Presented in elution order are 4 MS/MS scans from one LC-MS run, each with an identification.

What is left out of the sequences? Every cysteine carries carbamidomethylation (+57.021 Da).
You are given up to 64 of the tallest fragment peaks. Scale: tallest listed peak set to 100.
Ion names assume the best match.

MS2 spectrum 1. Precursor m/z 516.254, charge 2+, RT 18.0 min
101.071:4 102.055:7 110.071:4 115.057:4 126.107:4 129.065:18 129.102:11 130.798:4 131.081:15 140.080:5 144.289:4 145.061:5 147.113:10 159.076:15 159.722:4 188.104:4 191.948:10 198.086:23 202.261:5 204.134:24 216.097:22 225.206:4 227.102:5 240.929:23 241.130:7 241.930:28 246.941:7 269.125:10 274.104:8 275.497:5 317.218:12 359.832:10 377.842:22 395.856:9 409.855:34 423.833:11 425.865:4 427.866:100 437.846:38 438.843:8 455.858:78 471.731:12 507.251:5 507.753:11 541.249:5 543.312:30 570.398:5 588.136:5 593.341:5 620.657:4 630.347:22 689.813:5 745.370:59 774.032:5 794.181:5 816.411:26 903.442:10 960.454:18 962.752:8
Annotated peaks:
147.113  y1 +K
204.134  y2 +G
317.218  y3 +L
543.312  y5 +PE
630.347  y6 +S
745.370  y7 +D
816.411  y8 +A
903.442  y9 +S
960.454  y10 +G
129.065  b2 +AG
216.097  b3 +S
129.102  y1-18
471.731  y10-18^2
198.086  b3-18
269.125  b4-18
101.071  a2
188.104  a3
507.251  parent-18^2
274.104  internal-SAD
102.055  immonium E
First choice: AGSADSPELGK (very strong)
Explained intensity: 39%; Cleavages seen: 9 of 10; Order not shown by the fragments: P7-E8

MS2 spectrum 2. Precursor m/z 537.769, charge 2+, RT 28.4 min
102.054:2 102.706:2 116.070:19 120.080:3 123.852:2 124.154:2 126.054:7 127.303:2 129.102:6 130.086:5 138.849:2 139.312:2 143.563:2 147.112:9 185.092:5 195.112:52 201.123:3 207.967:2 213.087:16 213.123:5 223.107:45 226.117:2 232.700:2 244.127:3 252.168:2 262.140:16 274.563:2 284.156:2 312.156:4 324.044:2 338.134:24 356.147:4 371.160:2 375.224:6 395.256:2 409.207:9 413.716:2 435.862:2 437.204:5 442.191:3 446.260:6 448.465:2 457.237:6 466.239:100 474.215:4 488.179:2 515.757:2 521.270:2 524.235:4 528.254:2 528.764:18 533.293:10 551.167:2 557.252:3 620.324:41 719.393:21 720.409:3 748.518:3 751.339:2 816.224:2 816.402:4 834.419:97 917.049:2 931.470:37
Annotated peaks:
147.112  y1 +K
262.140  y2 +D
375.224  y3 +L
446.260  y4 +A
533.293  y5 +S
620.324  y6 +S
719.393  y7 +V
834.419  y8 +D
931.470  y9 +P
466.239  y9^2
356.147  b3 +[Acetyl]-TPD
129.102  y1-18
130.086  y1-17
244.127  y2-18
816.402  y8-18
457.237  y9-18^2
223.107  b2-18
338.134  b3-18
437.204  b4-18
524.235  b5-18
116.070  a1
213.123  a2
528.764  parent-18^2
185.092  internal-PD-28
213.087  internal-PD
312.156  internal-PDV
557.252  internal-PDVSSA
First choice: [Acetyl]-TPDVSSALDK (very strong)
Explained intensity: 78%; Cleavages seen: 9 of 9; Order not shown by the fragments: none

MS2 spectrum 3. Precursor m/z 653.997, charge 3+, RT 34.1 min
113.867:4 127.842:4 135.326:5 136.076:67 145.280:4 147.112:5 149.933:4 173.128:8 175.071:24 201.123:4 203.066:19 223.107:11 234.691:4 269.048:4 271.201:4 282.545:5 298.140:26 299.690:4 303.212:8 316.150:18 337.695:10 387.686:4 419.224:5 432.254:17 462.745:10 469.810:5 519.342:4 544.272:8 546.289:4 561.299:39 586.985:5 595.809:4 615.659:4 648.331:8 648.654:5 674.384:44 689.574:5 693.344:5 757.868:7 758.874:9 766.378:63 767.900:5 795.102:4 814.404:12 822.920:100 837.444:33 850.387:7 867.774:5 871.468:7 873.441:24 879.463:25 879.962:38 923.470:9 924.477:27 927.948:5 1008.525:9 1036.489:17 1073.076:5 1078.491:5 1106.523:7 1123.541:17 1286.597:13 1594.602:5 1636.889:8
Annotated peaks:
147.112  y1 +K
303.212  y2 +R
432.254  y3 +E
561.299  y4 +E
674.384  y5 +L
337.695  y5^2
837.444  y6 +Y
419.224  y6^2
924.477  y7 +S
462.745  y7^2
544.272  y8^2 +Y
766.378  y13^2
822.920  y14^2 +L
879.463  y15^2 +L
203.066  b2 +DS
316.150  b3 +L
873.441  b9
1123.541  b11 +YS
1286.597  b12 +Y
757.868  y13-17^2
814.404  y14-17^2
298.140  b3-18
1106.523  b11-17
175.071  a2
173.128  internal-SL-28
201.123  internal-SL
136.076  immonium Y
879.962  y15^2+i
First choice: DSLLGRSGSYSYLEERK (very strong)
Explained intensity: 77%; Cleavages seen: 11 of 16; Order not shown by the fragments: D1-S2, G5-S9

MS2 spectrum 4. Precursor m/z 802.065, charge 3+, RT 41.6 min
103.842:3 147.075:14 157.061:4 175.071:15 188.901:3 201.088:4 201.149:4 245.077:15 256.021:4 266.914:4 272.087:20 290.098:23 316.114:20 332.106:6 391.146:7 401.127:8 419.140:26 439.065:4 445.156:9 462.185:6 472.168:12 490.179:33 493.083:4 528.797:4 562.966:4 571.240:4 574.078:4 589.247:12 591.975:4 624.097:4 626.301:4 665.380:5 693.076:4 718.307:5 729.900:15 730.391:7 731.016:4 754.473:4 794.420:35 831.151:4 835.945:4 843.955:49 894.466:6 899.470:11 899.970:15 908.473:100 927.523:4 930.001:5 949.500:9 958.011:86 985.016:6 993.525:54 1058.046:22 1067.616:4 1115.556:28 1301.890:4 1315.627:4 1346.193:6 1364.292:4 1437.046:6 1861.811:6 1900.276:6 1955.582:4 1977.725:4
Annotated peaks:
665.380  y11^2
729.900  y12^2 +E
794.420  y13^2 +E
843.955  y14^2 +V
908.473  y15^2 +E
958.011  y16^2 +V
993.525  y17^2 +A
1058.046  y18^2 +E
1115.556  y19^2 +D
175.071  b2 +SS
290.098  b3 +D
419.140  b4 +E
490.179  b5 +A
589.247  b6 +V
754.473  y6-18
899.470  y15-18^2
899.970  y15-17^2
949.500  y16-17^2
985.016  y17-17^2
157.061  b2-18
272.087  b3-18
401.127  b4-18
472.168  b5-18
571.240  b6-18
147.075  a2
391.146  a4
462.185  a5
201.088  internal-EA
245.077  internal-DE
316.114  internal-DEA
332.106  internal-SDE
First choice: SSDEAVEVEEVIEESRAERIK (strong)
Explained intensity: 82%; Cleavages seen: 9 of 20; Order not shown by the fragments: V11-K21

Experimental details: The origin of the sample is Homo sapiens. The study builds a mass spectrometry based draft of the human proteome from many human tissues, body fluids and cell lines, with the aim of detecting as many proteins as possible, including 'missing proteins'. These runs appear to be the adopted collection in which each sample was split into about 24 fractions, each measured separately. Peptides were fragmented with HCD.